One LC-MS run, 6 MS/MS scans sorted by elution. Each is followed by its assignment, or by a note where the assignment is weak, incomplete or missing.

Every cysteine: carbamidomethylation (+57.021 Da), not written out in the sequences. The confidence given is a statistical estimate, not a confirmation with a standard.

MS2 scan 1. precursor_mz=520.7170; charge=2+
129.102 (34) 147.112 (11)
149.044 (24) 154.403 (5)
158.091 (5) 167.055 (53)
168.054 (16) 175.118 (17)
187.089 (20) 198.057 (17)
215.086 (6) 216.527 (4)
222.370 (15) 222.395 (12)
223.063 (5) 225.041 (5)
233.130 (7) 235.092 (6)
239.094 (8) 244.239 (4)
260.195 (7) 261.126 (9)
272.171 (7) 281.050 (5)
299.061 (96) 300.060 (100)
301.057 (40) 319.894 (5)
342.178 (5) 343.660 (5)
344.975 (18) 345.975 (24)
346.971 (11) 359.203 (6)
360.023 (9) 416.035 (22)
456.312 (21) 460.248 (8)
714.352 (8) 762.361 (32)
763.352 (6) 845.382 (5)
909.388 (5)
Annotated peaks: 175.118: y1 +R | 272.171: y2 +P | 359.203: y3 +S | 460.248: y4 +T | 762.361: y7 +GNM | 909.388: y8 +M(ox) | 158.091: y1-NH3 | 342.178: y3-NH3 | 215.086: b2-CH4SO
Proposed peptide: MM(ox)GNMTSPR - leaning, 70%; alternatively M(ox)MGNMTSPR - doubtful, 10%; alternatively MMGNM(ox)TSPR - doubtful, 10%
From protein: Influenza virus NS1A-binding protein homolog (Ivns1abp, Q920Q8)

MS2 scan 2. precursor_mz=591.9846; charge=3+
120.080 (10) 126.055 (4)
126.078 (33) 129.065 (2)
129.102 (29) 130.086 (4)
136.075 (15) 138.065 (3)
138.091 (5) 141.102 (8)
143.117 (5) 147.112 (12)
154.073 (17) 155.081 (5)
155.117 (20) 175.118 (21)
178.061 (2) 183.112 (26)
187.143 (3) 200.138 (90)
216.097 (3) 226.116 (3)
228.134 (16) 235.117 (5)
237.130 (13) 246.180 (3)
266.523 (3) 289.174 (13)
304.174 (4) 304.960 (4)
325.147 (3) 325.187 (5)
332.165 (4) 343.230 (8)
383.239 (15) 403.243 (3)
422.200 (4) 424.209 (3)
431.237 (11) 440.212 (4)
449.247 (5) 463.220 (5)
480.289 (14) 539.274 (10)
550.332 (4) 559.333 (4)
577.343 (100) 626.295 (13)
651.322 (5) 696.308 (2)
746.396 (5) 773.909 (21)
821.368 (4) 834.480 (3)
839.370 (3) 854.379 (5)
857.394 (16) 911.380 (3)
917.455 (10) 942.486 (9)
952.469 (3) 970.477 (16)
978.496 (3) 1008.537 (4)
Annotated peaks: 147.112: y1 +K | 246.180: y2 +V | 383.239: y3 +H | 480.289: y4 +P | 577.343: y5 +P | 289.174: y5++ | 834.480: y8 +SGI | 1008.537: y10 +SS | 773.909: y16++ | 228.134: b2 +NL | 325.187: b3 +P | 129.102: y1-H2O | 130.086: y1-NH3 | 200.138: a2 | 235.117: int PH | 431.237: int PPHV | 440.212: int PPSGT
Proposed peptide: NLPPSGTVSSSGIPPHVK - confident, 99%
Mods: none; Chemical formula: C78H128N22O25; From protein: Ras GTPase-activating protein-binding protein 2 (G3bp2, P97379)

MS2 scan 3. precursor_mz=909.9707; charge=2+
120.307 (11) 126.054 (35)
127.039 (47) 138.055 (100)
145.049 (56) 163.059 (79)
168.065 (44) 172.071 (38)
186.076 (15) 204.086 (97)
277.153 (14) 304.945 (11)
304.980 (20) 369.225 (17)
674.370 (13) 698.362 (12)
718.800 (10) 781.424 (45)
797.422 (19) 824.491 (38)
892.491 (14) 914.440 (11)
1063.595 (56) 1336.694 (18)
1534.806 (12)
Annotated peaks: 369.225: y3 +PPR | 698.362: y7 | 797.422: y8 +V | 1336.694: y14 | 1534.806: y16 +PT | 172.071: b2 +GN
Proposed peptide: GNLPTPGSQAVVGGSQPPR - fairly confident, 90%
Mods: none; Chemical formula: C77H127N25O26; From protein: E3 ubiquitin-protein ligase ZNF598 (Znf598, Q80YR4)

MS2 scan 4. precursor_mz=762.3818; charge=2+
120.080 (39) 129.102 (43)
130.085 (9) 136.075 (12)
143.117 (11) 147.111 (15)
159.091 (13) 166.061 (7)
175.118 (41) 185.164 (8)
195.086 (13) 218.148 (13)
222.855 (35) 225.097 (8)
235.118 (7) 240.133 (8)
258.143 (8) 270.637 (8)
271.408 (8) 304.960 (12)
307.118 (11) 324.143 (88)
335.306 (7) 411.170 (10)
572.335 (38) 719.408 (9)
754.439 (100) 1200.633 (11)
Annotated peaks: 147.111: y1 +K | 218.148: y2 +A | 754.439: y8 | 324.143: b2 +WH | 411.170: b3 +S | 129.102: y1-H2O | 130.085: y1-NH3 | 225.097: int HS | 159.091: immonium W
Proposed peptide: WHSLMDPPGTALAK - fairly confident, 90%
Mods: none; Chemical formula: C69H106N18O19S; From protein: Mediator of RNA polymerase II transcription subunit 24 (Med24, Q99K74)

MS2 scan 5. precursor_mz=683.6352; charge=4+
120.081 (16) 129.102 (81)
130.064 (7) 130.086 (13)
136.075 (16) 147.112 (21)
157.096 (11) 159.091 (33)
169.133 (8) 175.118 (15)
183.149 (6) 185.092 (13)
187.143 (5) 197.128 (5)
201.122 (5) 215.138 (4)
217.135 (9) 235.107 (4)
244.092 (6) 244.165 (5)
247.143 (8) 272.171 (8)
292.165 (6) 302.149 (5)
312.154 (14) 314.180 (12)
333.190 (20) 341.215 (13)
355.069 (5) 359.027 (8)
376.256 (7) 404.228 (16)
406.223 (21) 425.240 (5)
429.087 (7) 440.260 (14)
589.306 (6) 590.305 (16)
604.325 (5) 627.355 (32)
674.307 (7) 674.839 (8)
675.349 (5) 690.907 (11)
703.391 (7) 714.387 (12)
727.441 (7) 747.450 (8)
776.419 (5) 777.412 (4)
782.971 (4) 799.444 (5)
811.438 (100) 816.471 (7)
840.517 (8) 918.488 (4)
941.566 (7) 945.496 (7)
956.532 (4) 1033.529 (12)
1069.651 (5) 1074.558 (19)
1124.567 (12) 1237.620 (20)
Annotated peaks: 175.118: y1 +R | 627.355: y5 | 314.180: y5++ | 714.387: y6 +S | 811.438: y7 +P | 406.223: y7++ | 727.441: b7 | 840.517: b8 +L | 941.566: b9 +T | 1069.651: b10 +K | 690.907: b13++ +PVD | 747.450: b14++ +I | 782.971: b15++ +A | 244.092: int ADG | 312.154: int PVD | 425.240: int PVDI
Proposed peptide: KVLGDTLLTKPVDIAADGLPSPNQLR - fairly confident, 90%
Mods: none; Chemical formula: C121H207N33O38; From protein: 1-phosphatidylinositol 4,5-bisphosphate phosphodiesterase gamma-1 (Plcg1, Q62077)

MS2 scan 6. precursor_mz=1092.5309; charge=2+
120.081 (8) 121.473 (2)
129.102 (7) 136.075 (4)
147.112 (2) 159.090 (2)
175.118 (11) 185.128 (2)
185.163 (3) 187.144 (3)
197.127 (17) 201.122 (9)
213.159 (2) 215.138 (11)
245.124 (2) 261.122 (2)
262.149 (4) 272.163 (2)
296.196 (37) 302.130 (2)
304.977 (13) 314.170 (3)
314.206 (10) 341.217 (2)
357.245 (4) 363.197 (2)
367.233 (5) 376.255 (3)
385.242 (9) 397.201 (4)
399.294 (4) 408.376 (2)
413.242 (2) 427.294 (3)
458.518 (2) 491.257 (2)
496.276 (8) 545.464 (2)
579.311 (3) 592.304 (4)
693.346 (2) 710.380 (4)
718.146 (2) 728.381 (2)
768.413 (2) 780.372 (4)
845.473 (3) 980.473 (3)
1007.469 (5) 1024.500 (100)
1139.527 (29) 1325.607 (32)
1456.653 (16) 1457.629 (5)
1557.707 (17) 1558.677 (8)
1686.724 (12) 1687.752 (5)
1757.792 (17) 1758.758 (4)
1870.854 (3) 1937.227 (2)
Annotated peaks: 175.118: y1 +R | 262.149: y2 +S | 363.197: y3 +T | 491.257: y4 +Q | 592.304: y5 +T | 693.346: y6 +T | 780.372: y7 +S | 1024.500: y9 +PF | 1139.527: y10 +D | 1325.607: y11 +W | 1456.653: y12 +M | 1557.707: y13 +T | 1686.724: y14 +E | 1757.792: y15 +A | 1870.854: y16 +I | 215.138: b2 +LT | 314.206: b3 +V | 427.294: b4 +I | 245.124: y2-NH3 | 1007.469: y9-NH3 | 197.127: b2-H2O | 296.196: b3-H2O | 187.144: a2 | 399.294: a4 | 185.128: int IA | 185.163: int VI-CO | 201.122: int TV | 213.159: int VI | 314.170: int IAE | 385.242: int TVIA | 120.081: immonium F | 159.090: immonium W
Proposed peptide: LTVIAETMWDPFSTTQTSR - confident, 99%
Mods: none; Chemical formula: C96H150N24O32S; From protein: PAX3- and PAX7-binding protein 1 (Paxbp1, P58501)

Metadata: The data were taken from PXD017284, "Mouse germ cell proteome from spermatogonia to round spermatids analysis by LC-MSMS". This one is from Mus musculus. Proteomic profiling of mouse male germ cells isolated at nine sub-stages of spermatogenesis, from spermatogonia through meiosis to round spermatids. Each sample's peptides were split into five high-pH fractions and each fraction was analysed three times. Digestion protease: trypsin. MS/MS on Q Exactive HF, fragmentation by HCD.